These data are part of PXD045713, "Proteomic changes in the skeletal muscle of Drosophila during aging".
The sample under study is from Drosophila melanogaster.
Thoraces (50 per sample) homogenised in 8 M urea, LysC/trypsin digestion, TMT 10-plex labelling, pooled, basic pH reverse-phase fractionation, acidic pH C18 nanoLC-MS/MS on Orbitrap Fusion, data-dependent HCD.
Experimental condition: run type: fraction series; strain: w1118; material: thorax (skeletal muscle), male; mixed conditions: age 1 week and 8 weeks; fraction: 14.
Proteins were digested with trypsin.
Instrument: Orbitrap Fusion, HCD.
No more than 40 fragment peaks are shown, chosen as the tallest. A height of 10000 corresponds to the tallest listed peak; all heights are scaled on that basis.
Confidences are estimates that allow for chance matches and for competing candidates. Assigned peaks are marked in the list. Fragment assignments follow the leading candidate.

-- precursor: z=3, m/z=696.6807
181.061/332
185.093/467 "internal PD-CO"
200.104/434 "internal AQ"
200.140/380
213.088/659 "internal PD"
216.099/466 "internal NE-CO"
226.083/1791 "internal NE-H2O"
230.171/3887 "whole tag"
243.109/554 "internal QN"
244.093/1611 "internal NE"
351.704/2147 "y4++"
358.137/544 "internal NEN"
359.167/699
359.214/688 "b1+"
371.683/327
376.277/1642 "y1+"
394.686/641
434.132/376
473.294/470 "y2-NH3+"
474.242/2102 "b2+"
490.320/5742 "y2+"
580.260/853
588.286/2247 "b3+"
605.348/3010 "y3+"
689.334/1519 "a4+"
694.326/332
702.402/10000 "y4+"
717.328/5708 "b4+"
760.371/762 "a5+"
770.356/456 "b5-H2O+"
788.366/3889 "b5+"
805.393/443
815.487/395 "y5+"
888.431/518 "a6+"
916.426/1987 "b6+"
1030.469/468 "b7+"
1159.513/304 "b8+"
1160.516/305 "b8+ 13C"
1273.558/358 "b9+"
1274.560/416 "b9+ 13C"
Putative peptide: (tmt)-EDNEAQNENLPDNK(tmt) 99%
Modified residues: a TMT 6/10/11-plex tag on the N-terminus and a TMT 6/10/11-plex tag on K14
Theoretical neutral mass: 2087.0173 Da
Error: +1.4 ppm
Explained intensity: 93%
Cleavages seen: 13 of 13
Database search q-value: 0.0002
Neutral mass: 2087.020 Da